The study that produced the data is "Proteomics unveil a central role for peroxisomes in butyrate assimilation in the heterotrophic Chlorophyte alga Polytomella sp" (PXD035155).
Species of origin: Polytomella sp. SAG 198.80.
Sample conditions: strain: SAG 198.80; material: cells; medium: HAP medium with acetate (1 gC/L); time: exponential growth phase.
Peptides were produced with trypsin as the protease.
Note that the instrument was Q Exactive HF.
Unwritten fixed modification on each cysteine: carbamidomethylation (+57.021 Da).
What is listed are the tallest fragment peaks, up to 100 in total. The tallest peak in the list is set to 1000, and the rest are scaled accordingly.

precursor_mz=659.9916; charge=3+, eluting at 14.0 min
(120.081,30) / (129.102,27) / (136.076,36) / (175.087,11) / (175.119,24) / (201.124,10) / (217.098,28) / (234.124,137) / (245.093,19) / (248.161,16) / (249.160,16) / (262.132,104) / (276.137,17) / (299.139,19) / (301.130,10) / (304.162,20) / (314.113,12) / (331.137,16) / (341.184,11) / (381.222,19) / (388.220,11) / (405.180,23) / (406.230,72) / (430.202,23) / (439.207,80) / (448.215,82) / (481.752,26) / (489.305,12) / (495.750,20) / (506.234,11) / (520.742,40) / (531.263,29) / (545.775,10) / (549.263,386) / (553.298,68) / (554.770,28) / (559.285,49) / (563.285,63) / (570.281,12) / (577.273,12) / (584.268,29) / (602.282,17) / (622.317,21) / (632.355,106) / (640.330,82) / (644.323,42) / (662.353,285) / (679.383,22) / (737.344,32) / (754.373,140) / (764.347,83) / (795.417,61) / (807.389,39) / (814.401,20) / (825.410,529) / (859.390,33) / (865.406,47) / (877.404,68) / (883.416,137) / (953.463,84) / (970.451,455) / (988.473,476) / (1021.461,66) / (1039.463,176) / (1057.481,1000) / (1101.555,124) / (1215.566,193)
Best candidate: M[Oxidation]KETQKDIYYITGESR (99%)
Molecular formula: C85H136N22O30S
Theoretical neutral mass: 1976.9513 Da
Precursor mass error: +0.8 ppm
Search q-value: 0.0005
Source protein: Histidine kinase/HSP90-like ATPase domain-containing protein (PPAR00522_LOCUS4329, A0A7S0YC02)
Neutral mass: 1976.953 Da
Fragment ions: y7 at 825.410 | y8 at 988.473 | y5 at 549.263 | y6 at 662.353 | y9 at 1101.555 | y4 at 448.215 | b7++ at 439.207 | IYYI internal at 553.298 | b7 at 877.404 | imm Y at 136.076 | b7-H2O at 859.390 | y1 at 175.119 | b3 at 405.180 | y4-H2O at 430.202 | b8++ at 495.750 | b2 at 276.137 | b3-CH4SO at 341.184